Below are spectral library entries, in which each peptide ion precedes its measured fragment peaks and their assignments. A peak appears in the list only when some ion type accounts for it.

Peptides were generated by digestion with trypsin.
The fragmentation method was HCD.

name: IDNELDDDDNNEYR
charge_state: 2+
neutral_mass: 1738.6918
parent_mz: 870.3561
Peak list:
201.126 : 182 = a2, 226.083 : 199 = int(NE-H2O), 229.119 : 226 = b2, 230.077 : 217 = int(DN), 244.093 : 324 = int(NE), 338.184 : 157 = y2, 343.161 : 207 = b3, 455.174 : 148 = b4-NH3,
472.207 : 273 = b4, 810.332 : 174 = y6, 925.364 : 199 = y7, 1040.393 : 478 = y8, 1138.374 : 159 = y9-NH3, 1155.413 : 999 = y9, 1251.489 : 134 = y10-NH3, 1268.508 : 683 = y10,
1397.531 : 137 = y11, 1511.569 : 131 = y12
How sure: near certain, 99%